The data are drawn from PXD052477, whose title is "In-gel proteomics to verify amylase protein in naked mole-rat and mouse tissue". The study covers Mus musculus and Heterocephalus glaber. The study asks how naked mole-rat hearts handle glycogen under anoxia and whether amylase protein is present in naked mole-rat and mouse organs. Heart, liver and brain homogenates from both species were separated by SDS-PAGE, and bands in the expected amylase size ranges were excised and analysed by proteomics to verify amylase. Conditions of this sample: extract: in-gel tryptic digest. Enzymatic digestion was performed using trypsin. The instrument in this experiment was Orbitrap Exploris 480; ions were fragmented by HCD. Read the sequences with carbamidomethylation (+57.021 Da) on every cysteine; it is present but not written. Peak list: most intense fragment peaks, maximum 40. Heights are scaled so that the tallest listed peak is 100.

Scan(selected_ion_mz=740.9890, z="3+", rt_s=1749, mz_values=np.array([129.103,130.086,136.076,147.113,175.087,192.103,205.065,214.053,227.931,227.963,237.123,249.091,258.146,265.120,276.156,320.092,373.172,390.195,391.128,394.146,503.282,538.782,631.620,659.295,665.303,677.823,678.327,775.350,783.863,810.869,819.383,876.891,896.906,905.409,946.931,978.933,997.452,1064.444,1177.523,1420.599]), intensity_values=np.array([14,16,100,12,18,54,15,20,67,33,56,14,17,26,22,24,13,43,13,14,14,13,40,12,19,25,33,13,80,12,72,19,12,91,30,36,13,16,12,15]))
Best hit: YTM[Oxidation]GDAPDYDRSQW[Oxidation]LNEK
How sure: moderate, 70%
Measured neutral mass: 2219.945 Da
Assignments:
y1-H2O+: 129.103
y1-NH3+: 130.086
immonium Y: 136.076
y1+: 147.113
M[Oxidation]G internal: 205.065
a2+: 237.123
TM[Oxidation] internal: 249.091
y2-H2O+: 258.146
b2+: 265.120
y2+: 276.156
M[Oxidation]GD internal: 320.092
y3-NH3+: 373.172
y3+: 390.195
M[Oxidation]GDA internal: 391.128
b3-H2O+: 394.146
y4+: 503.282
y8++: 538.782
y10++: 677.823
y10++ iso1: 678.327
y12-NH3++: 775.350
y12++: 783.863
y13-NH3++: 810.869
y13++: 819.383
y14++: 876.891
y15-NH3++: 896.906
y15++: 905.409
y16-CH4SO++: 946.931
y16++: 978.933